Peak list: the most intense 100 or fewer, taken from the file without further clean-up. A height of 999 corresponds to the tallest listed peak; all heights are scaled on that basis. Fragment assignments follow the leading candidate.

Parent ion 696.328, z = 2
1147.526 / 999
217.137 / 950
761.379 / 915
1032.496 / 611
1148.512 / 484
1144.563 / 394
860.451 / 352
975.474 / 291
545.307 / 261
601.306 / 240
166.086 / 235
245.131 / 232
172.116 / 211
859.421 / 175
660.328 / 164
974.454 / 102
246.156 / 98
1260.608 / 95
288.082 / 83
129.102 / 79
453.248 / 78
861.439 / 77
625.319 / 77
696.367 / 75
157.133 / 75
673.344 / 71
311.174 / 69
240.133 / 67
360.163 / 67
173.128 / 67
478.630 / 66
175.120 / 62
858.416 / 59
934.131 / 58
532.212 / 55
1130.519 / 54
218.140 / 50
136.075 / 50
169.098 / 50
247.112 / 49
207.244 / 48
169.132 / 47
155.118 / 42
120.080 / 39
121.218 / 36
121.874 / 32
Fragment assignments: 175.12 (y1) | 217.14 (a2) | 218.14 (a2 M+1) | 245.13 (b2) | 246.16 (y2) | 288.08 (internal DGD) | 360.16 (b3) | 532.21 (b5) | 545.31 (y5) | 660.33 (y6) | 761.38 (y7) | 860.45 (y8) | 975.47 (y9) | 1032.50 (y10) | 1147.53 (y11) | 1260.61 (y12)
Best candidate: MLDGDVTDAVEAR
Certainty: secure
Mods: none
Chemical formula: C56H94N16O23S
Calculated mass: 1390.6398 Da
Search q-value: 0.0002
Precursor neutral mass: 1390.641 Da
Order not fixed by the main ion series: A9-E11

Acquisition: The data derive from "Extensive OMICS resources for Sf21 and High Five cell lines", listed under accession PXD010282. The study covers Spodoptera frugiperda and Trichoplusia ni. Sample details: strain: High Five; material: cells; extract: tryptic peptides, high pH reversed-phase prefractionated; method: MaxQuant Andromeda peak list, HCD FTMS. Cleavage enzyme: trypsin. The software merged each recognised isotope cluster into one peak at charge 1.